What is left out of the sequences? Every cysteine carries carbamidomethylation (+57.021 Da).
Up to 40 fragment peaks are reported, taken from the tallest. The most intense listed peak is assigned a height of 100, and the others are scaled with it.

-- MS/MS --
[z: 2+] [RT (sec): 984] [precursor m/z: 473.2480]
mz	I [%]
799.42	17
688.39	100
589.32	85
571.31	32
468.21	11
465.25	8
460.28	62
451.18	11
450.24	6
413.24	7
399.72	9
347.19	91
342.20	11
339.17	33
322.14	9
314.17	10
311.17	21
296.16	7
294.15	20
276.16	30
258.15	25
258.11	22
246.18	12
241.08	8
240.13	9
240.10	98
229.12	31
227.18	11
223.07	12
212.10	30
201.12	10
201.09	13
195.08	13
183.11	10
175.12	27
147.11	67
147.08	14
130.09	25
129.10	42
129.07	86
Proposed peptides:
#1 EQVEIAEK, probability 99%
PTMs: none
Molecular formula: C40H68N10O16
Monoisotopic mass: 944.4815 Da
Matched intensity: 74%
Backbone bonds with an ion: 6 of 7
Source protein: A-kinase anchor protein 9 (AKAP9, Q99996)
Protein's organism: Homo sapiens
Residues the ladder does not order: E1-Q2
What each peak is: y1 147.11; y2 276.16; y3 347.19; y4 460.28; y5 589.32; y6 688.39; b2 258.11; y1-H2O 129.10; y1-NH3 130.09; y2-H2O 258.15; y5-H2O 571.31; y7-NH3 799.42; y7-H2O^2 399.72; b2-H2O 240.10; b2-NH3 241.08; b3-H2O 339.17; b4-H2O 468.21; internal AE 201.09; internal VE-CO 201.12; internal VE 229.12; internal EIA-H2O 296.16; internal EIA 314.17; internal VEI 342.20; internal VEIA 413.24

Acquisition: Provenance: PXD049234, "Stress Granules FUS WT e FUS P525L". The sample material stems from Homo sapiens. The study characterises the protein content of stress granules in a neural human cell model carrying wild-type FUS or the ALS-linked FUS P525L mutant. Stress granules induced by arsenite were immunoprecipitated through GFP-tagged G3BP1, with beads-only controls, in triplicate. Sample conditions: material: stress granule immunoprecipitate; genotype: FUS P525L; treatment: anti-GFP pull-down (GFP-G3BP1); stress: sodium arsenite 0.5 mM. Peptides were produced with trypsin as the protease. Precursors were fragmented using HCD; instrument: Orbitrap Exploris 480.